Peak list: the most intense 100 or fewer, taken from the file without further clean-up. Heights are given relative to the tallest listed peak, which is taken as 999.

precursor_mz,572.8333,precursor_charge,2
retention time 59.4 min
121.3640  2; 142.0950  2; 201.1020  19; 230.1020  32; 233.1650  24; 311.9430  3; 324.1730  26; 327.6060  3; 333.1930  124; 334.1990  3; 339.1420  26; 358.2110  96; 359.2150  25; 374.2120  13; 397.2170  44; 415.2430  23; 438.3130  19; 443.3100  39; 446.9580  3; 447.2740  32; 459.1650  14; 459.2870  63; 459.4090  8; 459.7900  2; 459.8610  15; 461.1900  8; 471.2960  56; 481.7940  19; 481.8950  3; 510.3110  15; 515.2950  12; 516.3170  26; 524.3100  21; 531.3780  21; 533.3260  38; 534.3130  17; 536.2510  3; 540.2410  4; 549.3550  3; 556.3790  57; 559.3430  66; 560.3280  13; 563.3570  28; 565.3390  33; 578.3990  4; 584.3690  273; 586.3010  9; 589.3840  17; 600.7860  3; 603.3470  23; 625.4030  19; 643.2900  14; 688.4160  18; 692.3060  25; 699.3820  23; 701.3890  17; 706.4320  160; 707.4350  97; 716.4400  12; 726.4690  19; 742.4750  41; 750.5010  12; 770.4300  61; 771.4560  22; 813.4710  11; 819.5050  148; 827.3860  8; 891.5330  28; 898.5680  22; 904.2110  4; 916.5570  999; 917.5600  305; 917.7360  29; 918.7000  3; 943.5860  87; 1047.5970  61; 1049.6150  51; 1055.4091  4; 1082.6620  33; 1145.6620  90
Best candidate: PMPLFLLWK
Confidence: 99%
Close rivals: -
Theoretical neutral mass: 1143.6515 Da | Precursor mass error: +0.5 ppm | Matched intensity: 56% | Bonds covered: 7 of 8 | Precursor neutral mass: 1143.652 Da | Residues whose order the peaks leave open: W8-K9
Annotated peaks: 916.5570 y7, 917.5600 y7 13C, 706.4320 y5, 819.5050 y6, 333.1930 y2, 707.4350 y5 13C, 358.2110 internal-PLF, 1047.5970 y8, 471.2960 internal-PLFL, 359.2150 internal-PLF 13C, 699.3820 b6, 524.3100 y8++, 201.1020 a2, 586.3010 b5, 334.1990 y2 13C

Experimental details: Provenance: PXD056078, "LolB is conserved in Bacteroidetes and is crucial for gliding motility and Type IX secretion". Organism: Flavobacterium johnsoniae. Digestion protease: trypsin. Measurements were performed with timsTOF Pro as the instrument.